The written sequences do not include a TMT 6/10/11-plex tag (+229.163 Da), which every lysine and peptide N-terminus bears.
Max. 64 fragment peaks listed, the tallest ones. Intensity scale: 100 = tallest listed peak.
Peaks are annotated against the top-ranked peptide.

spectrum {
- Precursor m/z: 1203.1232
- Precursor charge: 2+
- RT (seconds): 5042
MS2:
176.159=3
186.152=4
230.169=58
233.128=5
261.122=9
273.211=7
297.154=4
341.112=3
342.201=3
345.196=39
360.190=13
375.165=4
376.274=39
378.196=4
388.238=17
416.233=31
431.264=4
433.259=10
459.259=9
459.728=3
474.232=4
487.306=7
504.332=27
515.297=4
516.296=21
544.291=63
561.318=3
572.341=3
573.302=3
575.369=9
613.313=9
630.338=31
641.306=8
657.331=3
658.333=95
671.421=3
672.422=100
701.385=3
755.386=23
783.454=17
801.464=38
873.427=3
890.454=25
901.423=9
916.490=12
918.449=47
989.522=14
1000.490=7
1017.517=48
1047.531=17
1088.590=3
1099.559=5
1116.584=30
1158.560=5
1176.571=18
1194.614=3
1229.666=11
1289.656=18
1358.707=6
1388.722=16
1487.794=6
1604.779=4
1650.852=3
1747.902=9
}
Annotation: 376.274 y1 +K, 504.332 y2 +Q, 575.369 y3 +A, 672.422 y4 +P, 801.464 y5 +E, 916.490 y6 +D, 1047.531 y7 +M, 1176.571 y8 +E, 1289.656 y9 +I, 1388.722 y10 +V, 1487.794 y11 +V, 1650.852 y12 +Y, 1747.902 y13 +P, 345.196 b1 +D, 416.233 b2 +A, 544.291 b3 +Q, 658.333 b4 +N, 755.386 b5 +P, 918.449 b6 +Y, 1017.517 b7 +V, 1116.584 b8 +V, 1229.666 b9 +I, 1358.707 b10 +E, 1604.779 b12 +MD, 487.306 y2-NH3, 783.454 y5-H2O, 1158.560 y8-H2O, 641.306 b4-NH3, 901.423 b6-NH3, 1000.490 b7-NH3, 1099.559 b8-NH3, 388.238 a2, 516.296 a3, 630.338 a4, 890.454 a6, 989.522 a7, 1088.590 a8, 1194.614 precursor-NH3 2+, 233.128 PY-CO internal, 261.122 PY internal, 297.154 PAQ internal, 342.201 VIE internal, 360.190 PYV internal, 375.165 NPY internal, 459.259 PYVV internal, 474.232 NPYV internal, 572.341 PYVVI internal, 701.385 PYVVIE internal, 230.169 whole tag
Rank 1: DAQNPYVVIEMDEPAQK [0.99]
Calculated mass: 2404.2350 Da | Precursor error: -1.3 ppm | Precursor neutral mass: 2404.232 Da

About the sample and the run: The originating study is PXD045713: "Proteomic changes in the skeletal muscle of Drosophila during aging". Material from Drosophila melanogaster was analysed. The sample: run type: fraction series; strain: w1118; material: thorax (skeletal muscle), male; mixed conditions: age 1 week and 8 weeks; fraction: 5. Enzyme used for proteolysis: trypsin. Note that the data were acquired on Orbitrap Fusion with HCD fragmentation.